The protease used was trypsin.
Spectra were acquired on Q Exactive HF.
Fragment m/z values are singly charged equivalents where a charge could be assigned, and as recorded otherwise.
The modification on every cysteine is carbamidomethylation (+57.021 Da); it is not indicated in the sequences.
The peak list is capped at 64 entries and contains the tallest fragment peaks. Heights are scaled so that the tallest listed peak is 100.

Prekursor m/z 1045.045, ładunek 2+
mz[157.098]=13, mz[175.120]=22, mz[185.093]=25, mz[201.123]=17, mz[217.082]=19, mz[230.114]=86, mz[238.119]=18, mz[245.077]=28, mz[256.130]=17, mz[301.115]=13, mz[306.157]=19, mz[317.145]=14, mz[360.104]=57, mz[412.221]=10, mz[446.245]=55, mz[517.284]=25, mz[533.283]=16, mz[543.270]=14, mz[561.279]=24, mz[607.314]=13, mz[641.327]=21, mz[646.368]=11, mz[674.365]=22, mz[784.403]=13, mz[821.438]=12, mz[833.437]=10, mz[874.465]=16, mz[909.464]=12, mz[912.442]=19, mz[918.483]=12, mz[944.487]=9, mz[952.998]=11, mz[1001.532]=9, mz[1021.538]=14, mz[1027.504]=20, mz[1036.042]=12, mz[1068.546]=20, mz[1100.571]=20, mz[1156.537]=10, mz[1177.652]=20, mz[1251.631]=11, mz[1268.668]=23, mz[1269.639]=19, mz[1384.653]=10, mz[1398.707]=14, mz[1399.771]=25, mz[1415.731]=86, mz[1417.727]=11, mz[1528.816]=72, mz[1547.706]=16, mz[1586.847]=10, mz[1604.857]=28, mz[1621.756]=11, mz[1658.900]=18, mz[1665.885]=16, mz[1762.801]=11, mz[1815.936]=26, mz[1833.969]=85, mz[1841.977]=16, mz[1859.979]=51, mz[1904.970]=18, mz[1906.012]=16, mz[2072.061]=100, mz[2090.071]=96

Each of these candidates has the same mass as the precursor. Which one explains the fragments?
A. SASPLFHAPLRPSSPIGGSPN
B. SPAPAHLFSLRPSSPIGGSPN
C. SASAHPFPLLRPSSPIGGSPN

B

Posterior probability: 99%
What each peak is:
m/z 230.114: y2
m/z 317.145: y3
m/z 641.327: y7
m/z 912.442: y10
m/z 1068.546: y11
m/z 1268.668: y13
m/z 1415.731: y14
m/z 1528.816: y15
m/z 1665.885: y16
m/z 833.437: y16^2
m/z 1833.969: y18
m/z 952.998: y19^2
m/z 1001.532: y20^2
m/z 185.093: b2
m/z 256.130: b3
m/z 561.279: b6
m/z 674.365: b7
m/z 821.438: b8
m/z 1021.538: b10
m/z 1177.652: b11
m/z 1658.900: b16
m/z 1859.979: b19
m/z 1251.631: y13-NH3
m/z 1398.707: y14-NH3
m/z 1815.936: y18-H2O
m/z 944.487: y19-NH3^2
m/z 238.119: b3-H2O
m/z 543.270: b6-H2O
m/z 1841.977: b19-H2O
m/z 157.098: a2
m/z 533.283: a6
m/z 646.368: a7
m/z 1036.042: prec-H2O^2
m/z 201.123: internal SL
m/z 306.157: internal PAH
m/z 412.221: internal PIGGS